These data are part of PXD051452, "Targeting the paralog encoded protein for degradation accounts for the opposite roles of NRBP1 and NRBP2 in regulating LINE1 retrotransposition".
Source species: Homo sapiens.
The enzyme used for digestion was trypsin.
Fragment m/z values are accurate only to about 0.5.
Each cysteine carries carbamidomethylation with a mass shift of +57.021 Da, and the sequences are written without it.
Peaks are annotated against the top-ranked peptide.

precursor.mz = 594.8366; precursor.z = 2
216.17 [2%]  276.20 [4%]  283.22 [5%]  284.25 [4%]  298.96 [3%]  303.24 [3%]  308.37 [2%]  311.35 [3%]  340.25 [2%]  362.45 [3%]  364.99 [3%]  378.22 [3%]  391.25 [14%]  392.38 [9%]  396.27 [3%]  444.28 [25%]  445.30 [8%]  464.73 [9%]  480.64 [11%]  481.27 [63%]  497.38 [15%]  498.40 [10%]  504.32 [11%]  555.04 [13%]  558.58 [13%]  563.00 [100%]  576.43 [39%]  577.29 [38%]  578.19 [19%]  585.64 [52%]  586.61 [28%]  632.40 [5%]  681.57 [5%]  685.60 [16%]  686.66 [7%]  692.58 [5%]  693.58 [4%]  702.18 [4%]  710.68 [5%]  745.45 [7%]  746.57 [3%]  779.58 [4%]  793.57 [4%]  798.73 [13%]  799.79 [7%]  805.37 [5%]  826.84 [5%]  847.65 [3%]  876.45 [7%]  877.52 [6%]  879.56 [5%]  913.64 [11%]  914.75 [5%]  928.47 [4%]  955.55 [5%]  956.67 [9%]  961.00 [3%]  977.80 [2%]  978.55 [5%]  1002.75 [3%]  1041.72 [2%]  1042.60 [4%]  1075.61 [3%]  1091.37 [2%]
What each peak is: 444.28 = y(4), 685.60 = y(6) +KL, 798.73 = y(7) +I, 913.64 = y(8) +D, 1041.72 = y(9) +Q, 276.20 = b(2) +M[Oxidation]Q, 391.25 = b(3) +D, 504.32 = b(4) +I, 632.40 = b(5) +K, 745.45 = b(6) +L, 955.55 = b(8) +PL, 1042.60 = b(9) +S, 216.17 = y(2)-H2O, 585.64 = precursor-H2O++, 445.30 = y(4) iso1, 686.66 = y(6) iso1, 746.57 = b(6) iso1, 799.79 = y(7) iso1, 914.75 = y(8) iso1
Possible sequences:
1. M[Oxidation]QDIKLPLSK, 99%
PTMs: oxidation on M1; Calculated monoisotopic mass: 1187.6584 Da; Cleavages seen: 8 of 9; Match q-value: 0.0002; Measured neutral mass: 1187.659 Da; Order not shown by the fragments: P7-L8